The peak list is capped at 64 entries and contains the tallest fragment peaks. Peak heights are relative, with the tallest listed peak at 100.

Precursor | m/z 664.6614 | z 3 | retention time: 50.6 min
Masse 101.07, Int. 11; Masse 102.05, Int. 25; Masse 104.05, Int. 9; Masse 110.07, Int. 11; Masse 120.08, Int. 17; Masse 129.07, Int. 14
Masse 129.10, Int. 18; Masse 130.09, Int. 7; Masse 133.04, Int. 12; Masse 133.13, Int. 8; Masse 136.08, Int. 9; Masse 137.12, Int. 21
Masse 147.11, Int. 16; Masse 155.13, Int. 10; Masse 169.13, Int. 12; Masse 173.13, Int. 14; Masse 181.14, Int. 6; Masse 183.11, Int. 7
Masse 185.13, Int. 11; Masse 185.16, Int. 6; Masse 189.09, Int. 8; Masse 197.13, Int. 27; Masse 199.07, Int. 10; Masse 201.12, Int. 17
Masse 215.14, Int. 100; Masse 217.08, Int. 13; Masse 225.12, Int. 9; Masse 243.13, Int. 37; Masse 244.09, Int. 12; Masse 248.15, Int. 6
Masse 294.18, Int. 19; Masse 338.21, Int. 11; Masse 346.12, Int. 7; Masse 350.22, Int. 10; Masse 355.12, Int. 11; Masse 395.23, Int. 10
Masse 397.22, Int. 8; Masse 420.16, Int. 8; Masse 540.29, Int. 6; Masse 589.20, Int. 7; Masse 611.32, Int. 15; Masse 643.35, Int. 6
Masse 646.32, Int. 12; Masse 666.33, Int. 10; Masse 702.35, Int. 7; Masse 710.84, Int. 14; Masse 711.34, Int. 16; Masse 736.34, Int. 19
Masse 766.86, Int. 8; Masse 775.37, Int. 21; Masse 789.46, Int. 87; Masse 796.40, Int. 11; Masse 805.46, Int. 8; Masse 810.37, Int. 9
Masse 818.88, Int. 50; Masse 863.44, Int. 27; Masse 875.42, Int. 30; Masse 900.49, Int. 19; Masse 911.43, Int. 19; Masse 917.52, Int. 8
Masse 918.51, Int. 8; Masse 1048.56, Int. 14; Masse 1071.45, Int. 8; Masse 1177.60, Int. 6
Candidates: {"EILSEENEMQPNGKVFK": "firm"}
Mods: none; Theoretical neutral mass: 1990.9670 Da; Precursor error: -2.3 ppm; Bonds covered: 12 of 16; Order taken from the database: E1-I2, P11-K14
Ion assignments:
Masse 101.07, Int. 11 imm. Q; Masse 102.05, Int. 25 a1; Masse 104.05, Int. 9 imm. M; Masse 110.07, Int. 11 ?; Masse 120.08, Int. 17 imm. F; Masse 129.07, Int. 14 ?
Masse 129.10, Int. 18 y1-H2O; Masse 130.09, Int. 7 y1-NH3; Masse 133.04, Int. 12 ?; Masse 133.13, Int. 8 ?; Masse 136.08, Int. 9 ?; Masse 137.12, Int. 21 ?
Masse 147.11, Int. 16 y1; Masse 155.13, Int. 10 ?; Masse 169.13, Int. 12 ?; Masse 173.13, Int. 14 int(LS-CO); Masse 181.14, Int. 6 ?; Masse 183.11, Int. 7 int(LS-H2O)
Masse 185.13, Int. 11 ?; Masse 185.16, Int. 6 ?; Masse 189.09, Int. 8 int(SE-CO); Masse 197.13, Int. 27 y3(2+); Masse 199.07, Int. 10 int(SE-H2O); Masse 201.12, Int. 17 int(LS)
Masse 215.14, Int. 100 a2; Masse 217.08, Int. 13 int(SE); Masse 225.12, Int. 9 b2-H2O; Masse 243.13, Int. 37 b2; Masse 244.09, Int. 12 int(EN); Masse 248.15, Int. 6 ?
Masse 294.18, Int. 19 y2; Masse 338.21, Int. 11 b3-H2O; Masse 346.12, Int. 7 int(SEE); Masse 350.22, Int. 10 ?; Masse 355.12, Int. 11 ?; Masse 395.23, Int. 10 y7(2+)
Masse 397.22, Int. 8 int(PNGK); Masse 420.16, Int. 8 ?; Masse 540.29, Int. 6 ?; Masse 589.20, Int. 7 ?; Masse 611.32, Int. 15 ?; Masse 643.35, Int. 6 int(PNGKVF)
Masse 646.32, Int. 12 y11(2+); Masse 666.33, Int. 10 ?; Masse 702.35, Int. 7 ?; Masse 710.84, Int. 14 y12(2+); Masse 711.34, Int. 16 y12(2+) isotope; Masse 736.34, Int. 19 ?
Masse 766.86, Int. 8 ?; Masse 775.37, Int. 21 y13(2+); Masse 789.46, Int. 87 y7; Masse 796.40, Int. 11 ?; Masse 805.46, Int. 8 ?; Masse 810.37, Int. 9 y14-NH3(2+)
Masse 818.88, Int. 50 y14(2+); Masse 863.44, Int. 27 ?; Masse 875.42, Int. 30 y15(2+); Masse 900.49, Int. 19 y8-NH3; Masse 911.43, Int. 19 ?; Masse 917.52, Int. 8 y8
Masse 918.51, Int. 8 ?; Masse 1048.56, Int. 14 y9; Masse 1071.45, Int. 8 ?; Masse 1177.60, Int. 6 y10

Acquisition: Taxonomy: Homo sapiens. Recorded for this sample: extract: whole proteome; method: triplex SILAC (light/medium/heavy), basic reversed-phase fractionation, Q Exactive; silac mix: light lenalidomide 1 uM, medium lenalidomide 10 uM, heavy DMSO; fraction: 18. Cleaved with trypsin. Note that fragmentation was by HCD.